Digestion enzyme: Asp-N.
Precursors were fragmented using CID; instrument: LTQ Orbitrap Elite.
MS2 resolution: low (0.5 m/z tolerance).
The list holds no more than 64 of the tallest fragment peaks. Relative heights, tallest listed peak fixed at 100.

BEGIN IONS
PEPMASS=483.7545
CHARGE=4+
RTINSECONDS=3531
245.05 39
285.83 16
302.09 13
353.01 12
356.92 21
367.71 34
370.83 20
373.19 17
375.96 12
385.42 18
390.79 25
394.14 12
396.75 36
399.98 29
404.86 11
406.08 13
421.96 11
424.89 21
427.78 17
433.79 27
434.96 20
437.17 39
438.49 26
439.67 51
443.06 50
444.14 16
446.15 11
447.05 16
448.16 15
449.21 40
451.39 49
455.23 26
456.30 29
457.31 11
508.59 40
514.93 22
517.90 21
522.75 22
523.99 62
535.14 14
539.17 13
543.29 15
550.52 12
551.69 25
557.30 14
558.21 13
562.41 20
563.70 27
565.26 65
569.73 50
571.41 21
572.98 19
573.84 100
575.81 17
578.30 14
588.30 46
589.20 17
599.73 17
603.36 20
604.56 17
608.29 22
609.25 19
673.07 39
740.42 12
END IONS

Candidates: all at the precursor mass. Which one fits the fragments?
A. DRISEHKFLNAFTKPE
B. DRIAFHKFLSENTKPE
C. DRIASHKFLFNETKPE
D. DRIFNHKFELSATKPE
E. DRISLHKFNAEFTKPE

B - DRIAFHKFLSENTKPE. Matching b and y ions: 7 for A, 18 for B, 15 for C, 7 for D and 6 for E.

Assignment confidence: confident
Interpreted peaks:
| m/z | ion |
|---|---|
| 245.05 | y2 |
| 373.19 | y3 |
| 449.21 | b11+++ |
| 456.30 | b4 |
| 457.31 | b4 isotope |
| 508.59 | b8++ |
| 565.26 | b9++ |
| 588.30 | y5 |
| 589.20 | y5 isotope |
| 603.36 | b5 |
| 608.29 | b10++ |
| 673.07 | b11++ |
| 740.42 | b6 |